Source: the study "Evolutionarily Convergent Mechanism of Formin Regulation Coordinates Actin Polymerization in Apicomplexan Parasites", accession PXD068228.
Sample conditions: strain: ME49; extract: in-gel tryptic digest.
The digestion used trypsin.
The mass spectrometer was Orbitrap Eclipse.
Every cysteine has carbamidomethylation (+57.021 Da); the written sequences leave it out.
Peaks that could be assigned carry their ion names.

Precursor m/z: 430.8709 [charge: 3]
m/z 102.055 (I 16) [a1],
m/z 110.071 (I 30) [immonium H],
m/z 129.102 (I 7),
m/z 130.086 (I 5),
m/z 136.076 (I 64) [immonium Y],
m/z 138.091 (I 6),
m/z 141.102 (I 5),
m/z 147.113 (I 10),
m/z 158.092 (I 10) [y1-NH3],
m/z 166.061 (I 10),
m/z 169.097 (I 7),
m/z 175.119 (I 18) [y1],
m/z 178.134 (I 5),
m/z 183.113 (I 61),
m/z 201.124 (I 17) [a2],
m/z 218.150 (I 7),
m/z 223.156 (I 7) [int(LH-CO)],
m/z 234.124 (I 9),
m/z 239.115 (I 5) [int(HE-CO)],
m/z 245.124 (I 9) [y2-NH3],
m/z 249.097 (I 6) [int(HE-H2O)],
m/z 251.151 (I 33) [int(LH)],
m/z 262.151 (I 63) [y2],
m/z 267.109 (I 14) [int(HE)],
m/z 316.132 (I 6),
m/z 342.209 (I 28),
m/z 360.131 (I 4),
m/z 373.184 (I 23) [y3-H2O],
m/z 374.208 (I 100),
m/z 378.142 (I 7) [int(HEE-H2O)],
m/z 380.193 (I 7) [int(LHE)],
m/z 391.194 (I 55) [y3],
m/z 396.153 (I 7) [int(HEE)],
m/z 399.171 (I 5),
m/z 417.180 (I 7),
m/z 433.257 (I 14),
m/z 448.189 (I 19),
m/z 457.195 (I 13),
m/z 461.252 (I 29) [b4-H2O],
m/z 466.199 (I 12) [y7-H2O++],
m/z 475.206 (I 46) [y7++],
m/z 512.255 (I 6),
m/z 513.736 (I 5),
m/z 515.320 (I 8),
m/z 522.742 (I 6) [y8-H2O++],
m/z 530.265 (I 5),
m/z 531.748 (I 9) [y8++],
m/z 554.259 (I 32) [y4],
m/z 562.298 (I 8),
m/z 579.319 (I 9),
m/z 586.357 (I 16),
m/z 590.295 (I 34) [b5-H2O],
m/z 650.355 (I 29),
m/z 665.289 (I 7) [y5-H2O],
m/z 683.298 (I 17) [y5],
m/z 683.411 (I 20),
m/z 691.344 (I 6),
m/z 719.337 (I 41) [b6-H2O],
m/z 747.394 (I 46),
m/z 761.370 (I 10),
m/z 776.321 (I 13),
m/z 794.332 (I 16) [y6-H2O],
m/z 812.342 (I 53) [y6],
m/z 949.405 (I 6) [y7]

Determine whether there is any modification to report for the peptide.
None to report.

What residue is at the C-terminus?
Residue: arginine (R).

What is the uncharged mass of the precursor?
1289.591 Da, obtained as 3 × (m/z − 1.00728).

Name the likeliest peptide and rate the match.
EVLHEEYESR, probability 99%

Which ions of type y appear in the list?
y1, y2, y3, y4, y5, y6, y7 and y8.